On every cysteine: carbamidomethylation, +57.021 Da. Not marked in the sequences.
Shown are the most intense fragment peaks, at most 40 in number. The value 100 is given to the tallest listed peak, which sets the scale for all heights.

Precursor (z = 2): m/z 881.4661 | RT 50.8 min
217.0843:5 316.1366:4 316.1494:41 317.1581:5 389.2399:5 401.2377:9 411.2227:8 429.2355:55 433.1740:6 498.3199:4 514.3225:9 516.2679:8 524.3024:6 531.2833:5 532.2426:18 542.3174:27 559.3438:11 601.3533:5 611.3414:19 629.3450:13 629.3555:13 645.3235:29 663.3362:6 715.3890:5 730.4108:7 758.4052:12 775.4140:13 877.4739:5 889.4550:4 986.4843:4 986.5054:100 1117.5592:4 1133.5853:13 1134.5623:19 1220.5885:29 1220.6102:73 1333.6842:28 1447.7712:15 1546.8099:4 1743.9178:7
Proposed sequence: SEVIISFPNSEGILEK
Assignment confidence: very high
Modified residues: none
Formula: C79H128N18O27
Precursor error: -1.1 ppm
Share of listed intensity explained: 71%
Measured neutral mass: 1760.918 Da
Fragment matches:
217.0843 5 b2
316.1366 4 unknown
316.1494 41 b3
317.1581 5 unknown
389.2399 5 y3
401.2377 9 a4
411.2227 8 b4-H2O
429.2355 55 b4
433.1740 6 unknown
498.3199 4 unknown
514.3225 9 a5
516.2679 8 unknown
524.3024 6 b5-H2O
531.2833 5 unknown
532.2426 18 unknown
542.3174 27 b5
559.3438 11 y5
601.3533 5 a6
611.3414 19 b6-H2O
629.3450 13 unknown
629.3555 13 b6
645.3235 29 unknown
663.3362 6 unknown
715.3890 5 y13-NH3++
730.4108 7 unknown
758.4052 12 b7-H2O
775.4140 13 y7
877.4739 5 unknown
889.4550 4 y8
986.4843 4 unknown
986.5054 100 y9
1117.5592 4 unknown
1133.5853 13 y10
1134.5623 19 unknown
1220.5885 29 unknown
1220.6102 73 y11
1333.6842 28 y12
1447.7712 15 unknown
1546.8099 4 unknown
1743.9178 7 unknown

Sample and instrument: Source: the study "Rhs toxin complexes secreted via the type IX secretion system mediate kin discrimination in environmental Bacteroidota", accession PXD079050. Source species: Chryseobacterium nematophagum. The sample: material: culture supernatant (secreted proteins); genotype: wild type; time: overnight culture; extract: TCA precipitation. Proteolysis was carried out with trypsin. MS/MS acquired on timsTOF HT.